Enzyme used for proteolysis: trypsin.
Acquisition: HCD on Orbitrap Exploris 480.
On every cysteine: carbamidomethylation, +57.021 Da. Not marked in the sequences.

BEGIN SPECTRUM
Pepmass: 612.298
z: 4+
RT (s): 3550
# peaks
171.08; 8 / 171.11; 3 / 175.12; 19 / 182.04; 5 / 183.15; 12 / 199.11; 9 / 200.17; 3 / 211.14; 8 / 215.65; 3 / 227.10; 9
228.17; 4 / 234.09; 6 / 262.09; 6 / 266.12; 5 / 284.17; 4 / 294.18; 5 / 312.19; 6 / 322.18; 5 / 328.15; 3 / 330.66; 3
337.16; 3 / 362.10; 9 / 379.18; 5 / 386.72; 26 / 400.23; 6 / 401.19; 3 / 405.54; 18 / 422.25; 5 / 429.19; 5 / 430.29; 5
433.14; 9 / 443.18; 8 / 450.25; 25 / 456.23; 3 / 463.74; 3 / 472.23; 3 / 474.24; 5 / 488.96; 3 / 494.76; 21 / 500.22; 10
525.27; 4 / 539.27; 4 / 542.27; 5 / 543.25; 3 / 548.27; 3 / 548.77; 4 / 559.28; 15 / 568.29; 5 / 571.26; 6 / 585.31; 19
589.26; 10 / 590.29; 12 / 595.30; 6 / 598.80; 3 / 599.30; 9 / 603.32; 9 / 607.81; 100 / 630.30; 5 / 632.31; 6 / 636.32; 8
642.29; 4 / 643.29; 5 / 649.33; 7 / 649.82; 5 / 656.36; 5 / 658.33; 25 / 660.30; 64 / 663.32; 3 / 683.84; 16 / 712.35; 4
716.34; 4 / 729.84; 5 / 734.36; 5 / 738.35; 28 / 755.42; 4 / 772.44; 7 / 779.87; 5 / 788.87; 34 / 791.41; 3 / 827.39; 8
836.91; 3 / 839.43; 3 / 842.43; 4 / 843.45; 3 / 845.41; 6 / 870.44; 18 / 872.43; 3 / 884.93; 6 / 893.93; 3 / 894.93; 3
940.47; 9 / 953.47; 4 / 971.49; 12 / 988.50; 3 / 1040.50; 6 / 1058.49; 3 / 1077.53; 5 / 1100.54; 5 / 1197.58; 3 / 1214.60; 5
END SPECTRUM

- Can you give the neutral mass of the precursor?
  Take the m/z, subtract 1.00728, multiply what remains by 4, and you get 2445.163 Da.

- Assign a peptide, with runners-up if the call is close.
  KVMDDAPLTCTPETDVNEVRR
Confidence: 99%

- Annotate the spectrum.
  171.11 internal TP-CO; 175.12 y1+; 199.11 internal TP; 200.17 a2+; 211.14 b2-NH3+; 215.65 y3++; 227.10 internal PE; 228.17 b2+; 234.09 internal TC-CO; 262.09 internal TC; 294.18 internal PLT-H2O; 312.19 internal PLT; 328.15 internal TPE; 330.66 b6++; 362.10 internal MDD; 379.18 b7++; 386.72 y6++; 405.54 y10+++; 430.29 y3+; 433.14 internal MDDA; 443.18 internal PETD; 456.23 b4-H2O+; 474.24 b4+; 494.76 y8++; 559.28 y9++; 571.26 b5-H2O+; 589.26 b5+; 598.80 y10-H2O++; 599.30 y10-NH3++; 607.81 y10++; 632.31 a6+; 642.29 b6-H2O+; 643.29 b6-NH3+; 649.33 y11-H2O++; 649.82 y11-NH3++; 656.36 y5-NH3+; 658.33 y11++; 660.30 b6+; 729.84 b13++; 738.35 y12++; 755.42 y6-NH3+; 772.44 y6+; 779.87 y13-H2O++; 788.87 y13++; 836.91 y14-NH3++; 845.41 y14++; 870.44 b8+; 884.93 y15-H2O++; 893.93 y15++; 953.47 b9-H2O+; 971.49 b9+; 988.50 y8+; 1058.49 b19++; 1100.54 y9-NH3+; 1197.58 y10-NH3+; 1214.60 y10+

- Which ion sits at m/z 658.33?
  The m/z 658.33 peak is y11++, meaning the last 11 residues (TPETDVNEVRR), charge 2+.